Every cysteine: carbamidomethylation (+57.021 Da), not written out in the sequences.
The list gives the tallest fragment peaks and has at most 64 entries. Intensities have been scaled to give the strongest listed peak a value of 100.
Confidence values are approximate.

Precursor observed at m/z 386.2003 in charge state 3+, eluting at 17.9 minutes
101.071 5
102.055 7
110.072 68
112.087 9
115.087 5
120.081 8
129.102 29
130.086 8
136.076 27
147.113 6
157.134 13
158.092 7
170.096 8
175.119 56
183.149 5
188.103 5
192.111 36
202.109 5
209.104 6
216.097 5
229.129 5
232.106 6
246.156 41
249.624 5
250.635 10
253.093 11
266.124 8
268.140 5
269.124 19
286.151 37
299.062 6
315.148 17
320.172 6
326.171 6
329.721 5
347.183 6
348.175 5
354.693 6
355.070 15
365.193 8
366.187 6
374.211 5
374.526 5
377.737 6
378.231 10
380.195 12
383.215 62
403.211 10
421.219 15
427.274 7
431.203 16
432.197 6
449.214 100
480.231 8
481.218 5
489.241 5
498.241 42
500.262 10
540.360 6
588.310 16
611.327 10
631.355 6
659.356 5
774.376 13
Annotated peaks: 175.119 y1 +R, 246.156 y2 +A, 383.215 y3 +H, 192.111 y3^2+, 498.241 y4 +D, 249.624 y4^2+, 611.327 y5 +L, 354.693 y6^2+ +P, 286.151 b2 +ER, 449.214 b3 +Y, 659.356 b5 +PL, 774.376 b6 +D, 158.092 y1-NH3, 229.129 y2-NH3, 366.187 y3-NH3, 480.231 y4-H2O, 481.218 y4-NH3, 268.140 b2-H2O, 269.124 b2-NH3, 431.203 b3-H2O, 102.055 a1, 421.219 a3, 631.355 a5, 380.195 precursor-H2O^3+, 209.104 internal-HA, 253.093 internal-DH, 320.172 internal-RY, 326.171 internal-PLD, 110.072 immonium H, 112.087 immonium R-NH3, 136.076 immonium Y
Best hit: ERYPLDHAR (99%)
Modified residues: none
Precursor error: +0.5 ppm
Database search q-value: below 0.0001
Protein: Ribosome quality control complex subunit NEMF (NEMF, O60524)
Order not fixed by the main ion series: E1-R2

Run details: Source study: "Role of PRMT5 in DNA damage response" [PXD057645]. Species: Homo sapiens. Proteins were proteolysed with trypsin. Mass spectrometer Orbitrap Exploris 240, fragmentation HCD.